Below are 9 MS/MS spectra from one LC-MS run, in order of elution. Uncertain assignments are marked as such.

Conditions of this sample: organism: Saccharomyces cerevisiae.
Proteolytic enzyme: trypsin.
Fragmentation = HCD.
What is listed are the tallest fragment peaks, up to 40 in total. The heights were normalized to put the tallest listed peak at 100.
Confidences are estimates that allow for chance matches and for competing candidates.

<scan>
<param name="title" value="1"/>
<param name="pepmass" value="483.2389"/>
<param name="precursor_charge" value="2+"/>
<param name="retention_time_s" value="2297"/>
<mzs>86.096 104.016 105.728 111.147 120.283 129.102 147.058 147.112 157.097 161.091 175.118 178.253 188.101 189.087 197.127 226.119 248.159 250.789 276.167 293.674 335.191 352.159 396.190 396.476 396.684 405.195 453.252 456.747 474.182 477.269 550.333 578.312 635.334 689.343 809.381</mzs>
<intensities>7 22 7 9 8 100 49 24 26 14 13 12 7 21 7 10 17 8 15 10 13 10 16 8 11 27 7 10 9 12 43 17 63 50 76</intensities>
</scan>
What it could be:
* GVC[+71.0371]GTAASTK	high
Assigned peaks:
y1: 147.112
y2: 248.159
y3: 335.191
y5: 477.269
y6: 578.312
y7: 635.334
y8: 809.381
y8++: 405.195
b2: 157.097
y8-H2O++: 396.190
y8-NH3++: 396.684
a2: 129.102
ST-CO internal: 161.091
ST internal: 189.087

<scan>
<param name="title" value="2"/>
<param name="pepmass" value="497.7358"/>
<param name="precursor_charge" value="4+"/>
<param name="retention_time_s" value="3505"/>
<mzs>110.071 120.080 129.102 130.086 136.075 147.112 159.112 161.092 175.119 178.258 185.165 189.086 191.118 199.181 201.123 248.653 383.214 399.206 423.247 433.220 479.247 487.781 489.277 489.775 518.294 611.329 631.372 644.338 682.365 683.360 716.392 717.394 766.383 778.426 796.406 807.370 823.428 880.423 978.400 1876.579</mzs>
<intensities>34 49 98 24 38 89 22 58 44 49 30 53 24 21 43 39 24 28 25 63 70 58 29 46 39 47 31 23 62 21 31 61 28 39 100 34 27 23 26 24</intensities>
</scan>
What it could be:
* TSSTSSHYNNINADLHAR	high
Theoretical neutral mass: 1986.9144 Da; Precursor mass error: -0.1 ppm; Intensity explained: 30%; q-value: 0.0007
Assigned peaks:
y1: 175.119
y3: 383.214
y4++: 248.653
y5: 611.329
y6: 682.365
y7: 796.406
b2: 189.086
a2: 161.092
H immonium: 110.071
Y immonium: 136.075

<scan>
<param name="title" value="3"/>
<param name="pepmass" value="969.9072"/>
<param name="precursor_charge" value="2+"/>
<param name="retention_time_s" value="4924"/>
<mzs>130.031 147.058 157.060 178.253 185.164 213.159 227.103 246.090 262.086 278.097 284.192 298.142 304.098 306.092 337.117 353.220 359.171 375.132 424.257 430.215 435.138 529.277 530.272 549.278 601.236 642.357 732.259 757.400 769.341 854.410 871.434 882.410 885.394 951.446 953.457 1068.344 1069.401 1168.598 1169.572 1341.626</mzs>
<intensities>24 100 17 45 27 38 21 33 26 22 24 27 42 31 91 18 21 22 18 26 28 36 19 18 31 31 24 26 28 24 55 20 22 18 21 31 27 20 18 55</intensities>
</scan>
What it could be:
* VIAC[+71.0371]AIDNPEAC[+71.0371]EMC[+71.0371]SG	high
Assigned peaks:
y3: 337.117
b2: 213.159
b3: 284.192
b5: 529.277
b6: 642.357
b7: 757.400
b8: 871.434
b8-NH3: 854.410
b9-NH3: 951.446
a2: 185.164
PEA internal: 298.142
IAC[+71.0371] internal: 359.171
EAC[+71.0371] internal: 375.132
C[+71.0371]EM internal: 435.138

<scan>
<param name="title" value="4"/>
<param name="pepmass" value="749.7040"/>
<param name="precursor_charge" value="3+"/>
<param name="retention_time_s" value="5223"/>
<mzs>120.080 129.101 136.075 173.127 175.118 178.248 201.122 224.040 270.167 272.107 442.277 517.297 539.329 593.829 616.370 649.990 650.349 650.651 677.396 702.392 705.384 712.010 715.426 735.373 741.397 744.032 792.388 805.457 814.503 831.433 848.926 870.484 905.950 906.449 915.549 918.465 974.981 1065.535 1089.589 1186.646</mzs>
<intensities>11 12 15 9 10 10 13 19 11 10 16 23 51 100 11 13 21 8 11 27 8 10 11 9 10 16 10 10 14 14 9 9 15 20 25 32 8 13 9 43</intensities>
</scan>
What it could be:
* LGEHNIYEIEGAEQFIDAAK	low
Assigned peaks:
y5: 517.297
y14++: 792.388
y15++: 848.926
y16++: 905.950
y17+++: 649.990
y19+++: 712.010
y1-H2O: 129.101
y2-NH3: 201.122
p-NH3+++: 744.032
F immonium: 120.080
Y immonium: 136.075
y16++ M+1: 906.449

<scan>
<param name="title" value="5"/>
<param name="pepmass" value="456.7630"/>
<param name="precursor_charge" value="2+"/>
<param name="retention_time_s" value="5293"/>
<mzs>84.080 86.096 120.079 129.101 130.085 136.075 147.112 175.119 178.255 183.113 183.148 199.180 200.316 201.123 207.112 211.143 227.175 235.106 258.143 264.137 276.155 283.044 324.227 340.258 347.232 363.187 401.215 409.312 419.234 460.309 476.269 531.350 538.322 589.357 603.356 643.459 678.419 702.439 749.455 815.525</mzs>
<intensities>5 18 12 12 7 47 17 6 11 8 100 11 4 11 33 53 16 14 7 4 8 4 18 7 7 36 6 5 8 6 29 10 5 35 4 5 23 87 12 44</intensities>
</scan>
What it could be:
* YAFAISIK	very high
Theoretical neutral mass: 911.5117 Da; Precursor mass error: -0.2 ppm; Intensity explained: 30%; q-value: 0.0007
Assigned peaks:
y1: 147.112
y3: 347.232
y4: 460.309
y5: 531.350
y6: 678.419
y7: 749.455
b2: 235.106
y1-H2O: 129.101
y1-NH3: 130.085
a2: 207.112
K-NH3 immonium: 84.080
L/I immonium: 86.096
F immonium: 120.079
Y immonium: 136.075

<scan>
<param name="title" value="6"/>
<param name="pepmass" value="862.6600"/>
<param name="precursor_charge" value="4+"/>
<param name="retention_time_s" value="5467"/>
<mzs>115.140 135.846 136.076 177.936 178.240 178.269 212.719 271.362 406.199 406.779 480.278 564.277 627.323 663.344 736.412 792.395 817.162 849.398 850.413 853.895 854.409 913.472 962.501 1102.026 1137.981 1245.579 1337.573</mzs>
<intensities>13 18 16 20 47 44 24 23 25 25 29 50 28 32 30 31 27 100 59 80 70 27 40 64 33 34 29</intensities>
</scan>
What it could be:
* VSHGVFEGSSEEPAALM(ox)NHDYIVLGEVYPER	low
Assigned peaks:
y4: 564.277
y5: 663.344
y6: 792.395
y7: 849.398
y8: 962.501
y19++: 1102.026
b6: 627.323
Y immonium: 136.076

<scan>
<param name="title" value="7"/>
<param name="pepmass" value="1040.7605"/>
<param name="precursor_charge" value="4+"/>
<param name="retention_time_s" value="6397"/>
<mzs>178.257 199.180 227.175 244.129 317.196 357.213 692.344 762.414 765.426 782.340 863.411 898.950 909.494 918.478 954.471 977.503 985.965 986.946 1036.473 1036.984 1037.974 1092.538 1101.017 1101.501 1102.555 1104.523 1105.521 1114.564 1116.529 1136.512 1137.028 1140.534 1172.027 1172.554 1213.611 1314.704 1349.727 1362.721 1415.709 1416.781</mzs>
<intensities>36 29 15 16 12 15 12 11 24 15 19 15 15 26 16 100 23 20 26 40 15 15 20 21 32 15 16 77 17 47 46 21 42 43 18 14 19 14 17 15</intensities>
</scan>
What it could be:
* IISGVYEGVTTIELDNLAAETC[+71.0371]AYM[+15.9949]TTVHPDYATLAAR	high
Assigned peaks:
y3: 317.196
y7: 765.426
y9: 977.503
y10: 1114.564
y11: 1213.611
y12: 1314.704
y13: 1415.709
y15++: 863.411
y16++: 898.950
y17++: 985.965
y18++: 1036.473
y19++: 1101.017
y20++: 1136.512
y21++: 1172.027
b2: 227.175
b7: 762.414
b9: 918.478
b13: 1362.721
y20-CH4SO++: 1104.523
a2: 199.180
SGV internal: 244.129
ISGV internal: 357.213
y18++ M+1: 1036.984

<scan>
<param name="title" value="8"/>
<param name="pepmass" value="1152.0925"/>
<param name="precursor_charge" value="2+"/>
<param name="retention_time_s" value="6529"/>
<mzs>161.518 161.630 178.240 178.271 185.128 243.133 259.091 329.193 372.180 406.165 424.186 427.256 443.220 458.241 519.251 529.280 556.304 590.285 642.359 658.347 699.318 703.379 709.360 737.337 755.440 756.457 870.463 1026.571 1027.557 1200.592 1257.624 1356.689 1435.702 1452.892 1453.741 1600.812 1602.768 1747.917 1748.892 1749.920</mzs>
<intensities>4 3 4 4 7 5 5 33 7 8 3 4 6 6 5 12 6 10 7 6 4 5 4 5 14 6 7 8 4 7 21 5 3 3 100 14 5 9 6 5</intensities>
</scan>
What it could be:
* LALEEFFPVGC[+71.0371]GVDIIAEPGR	high
Assigned peaks:
y3: 329.193
y4: 458.241
y5: 529.280
y6: 642.359
y7: 755.440
y8: 870.463
y10: 1026.571
y11: 1200.592
y12: 1257.624
y13: 1356.689
y14: 1453.741
y15: 1600.812
y16: 1747.917
b2: 185.128
b4: 427.256
b5: 556.304
b6: 703.379
LE internal: 243.133
EE internal: 259.091
LEE internal: 372.180
EFF internal: 424.186

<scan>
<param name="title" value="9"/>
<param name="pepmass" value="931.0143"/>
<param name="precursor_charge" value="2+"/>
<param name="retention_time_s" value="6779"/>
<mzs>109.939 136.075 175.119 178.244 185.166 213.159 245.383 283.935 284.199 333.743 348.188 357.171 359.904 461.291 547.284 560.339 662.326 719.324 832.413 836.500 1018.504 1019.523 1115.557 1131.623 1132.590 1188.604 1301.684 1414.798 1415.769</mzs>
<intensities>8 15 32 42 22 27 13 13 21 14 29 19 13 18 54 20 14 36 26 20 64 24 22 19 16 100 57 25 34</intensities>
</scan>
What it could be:
* VLAYLLGLWIGDGLSDR	very high
Theoretical neutral mass: 1860.0145 Da; Precursor mass error: -0.3 ppm; Intensity explained: 58%; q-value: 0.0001
Assigned peaks:
y1: 175.119
y5: 547.284
y7: 719.324
y8: 832.413
y9: 1018.504
y11: 1188.604
y12: 1301.684
b2: 213.159
b3: 284.199
b5: 560.339
a2: 185.166
Y immonium: 136.075